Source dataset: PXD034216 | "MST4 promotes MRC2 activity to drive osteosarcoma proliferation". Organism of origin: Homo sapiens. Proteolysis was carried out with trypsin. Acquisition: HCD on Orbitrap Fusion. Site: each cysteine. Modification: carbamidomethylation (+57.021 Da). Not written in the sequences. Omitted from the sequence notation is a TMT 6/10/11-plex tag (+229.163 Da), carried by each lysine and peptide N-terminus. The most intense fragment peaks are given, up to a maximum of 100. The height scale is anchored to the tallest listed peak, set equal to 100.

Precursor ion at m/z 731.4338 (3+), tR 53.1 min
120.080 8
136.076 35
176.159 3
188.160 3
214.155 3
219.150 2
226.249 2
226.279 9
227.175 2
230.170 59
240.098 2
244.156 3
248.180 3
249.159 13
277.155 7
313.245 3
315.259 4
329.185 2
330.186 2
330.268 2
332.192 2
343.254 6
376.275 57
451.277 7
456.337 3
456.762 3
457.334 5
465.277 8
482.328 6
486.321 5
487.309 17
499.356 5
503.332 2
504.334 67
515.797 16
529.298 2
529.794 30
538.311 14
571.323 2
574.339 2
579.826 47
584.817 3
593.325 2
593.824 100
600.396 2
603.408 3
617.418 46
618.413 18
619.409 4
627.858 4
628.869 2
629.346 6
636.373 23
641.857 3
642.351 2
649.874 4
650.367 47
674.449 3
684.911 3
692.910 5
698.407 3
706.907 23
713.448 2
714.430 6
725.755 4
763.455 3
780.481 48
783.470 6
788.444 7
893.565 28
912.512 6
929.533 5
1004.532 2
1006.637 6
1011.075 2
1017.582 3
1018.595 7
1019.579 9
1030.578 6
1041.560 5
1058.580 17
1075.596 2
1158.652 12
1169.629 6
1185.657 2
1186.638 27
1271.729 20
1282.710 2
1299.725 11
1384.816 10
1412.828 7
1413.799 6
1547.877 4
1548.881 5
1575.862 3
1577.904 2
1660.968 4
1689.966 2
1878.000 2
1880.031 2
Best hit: IRPGFEEQILYLQK
Confidence: 0.99
Formula: C97[13C]8H168N22[15N]2O26
Monoisotopic mass: 2191.2771 Da
Bonds covered: 10 of 13
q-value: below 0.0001
Protein's organism: Homo sapiens
Precursor neutral mass: 2191.280 Da
Ion assignments:
- 593.824: b8²⁺
- 504.334: y2
- 230.170: intact tag
- 376.275: y1
- 780.481: y4
- 650.367: b9²⁺
- 617.418: y3
- 136.076: imm(Y)
- 529.794: b7²⁺
- 893.565: y5
- 1186.638: b8
- 706.907: b10²⁺
- 1271.729: a9
- 487.309: y2-NH3
- 1058.580: b7
- 249.159: int LY-CO
- 1158.652: a8
- 1299.725: b9
- 120.080: imm(F)
- 465.277: b6²⁺
- 277.155: int LY
- 788.444: b11²⁺
- 912.512: b6-NH3
- 482.328: b2-NH3
- 783.470: b5-NH3
- 343.254: b1
- 1548.881: a11 13C
- 486.321: y2-H2O
- 929.533: b6
- 1041.560: b7-NH3
- 499.356: b2
- 315.259: a1
- 725.755: parent-NH3³⁺
- 1547.877: a11
- 641.857: b9-NH3²⁺
- 763.455: y4-NH3
- 584.817: b8-H2O²⁺
- 1575.862: b11
- 456.762: b6-NH3²⁺
- 244.156: y2-NH3²⁺
- 1282.710: b9-NH3
- 227.175: int IL
- 600.396: y3-NH3